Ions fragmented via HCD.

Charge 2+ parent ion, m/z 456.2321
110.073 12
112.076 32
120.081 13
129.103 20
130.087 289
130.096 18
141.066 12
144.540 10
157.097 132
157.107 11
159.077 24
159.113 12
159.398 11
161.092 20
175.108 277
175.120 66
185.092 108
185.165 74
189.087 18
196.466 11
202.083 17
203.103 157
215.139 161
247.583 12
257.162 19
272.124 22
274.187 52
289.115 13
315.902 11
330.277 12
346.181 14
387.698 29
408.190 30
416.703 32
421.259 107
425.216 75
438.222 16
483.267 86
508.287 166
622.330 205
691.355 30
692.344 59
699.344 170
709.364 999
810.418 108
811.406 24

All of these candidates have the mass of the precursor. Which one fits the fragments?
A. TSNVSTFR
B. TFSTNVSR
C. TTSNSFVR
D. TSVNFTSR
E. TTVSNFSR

C, namely TTSNSFVR. b and y ions matched to peaks: 3 for A, 2 for B, 8 for C, 3 for D and 4 for E.

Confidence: 99%
What each peak is:
| m/z | ion |
|---|---|
| 709.36 | y6 |
| 175.11 | a2 |
| 622.33 | y5 |
| 508.29 | y4 |
| 203.10 | b2 |
| 185.09 | b2-H2O |
| 810.42 | y7 |
| 421.26 | y3 |
| 175.12 | y1 |
| 692.34 | y6-NH3 |
| 274.19 | y2 |
| 691.36 | y6-H2O |
| 272.12 | b3-H2O |
| 161.09 | TS-CO internal |
| 257.16 | y2-NH3 |
| 189.09 | TS internal |
| 202.08 | SN internal |
| 346.18 | y6-H2O 2+ |
| 289.12 | SNS internal |
| 120.08 | immonium F |
| 157.11 | y1-H2O |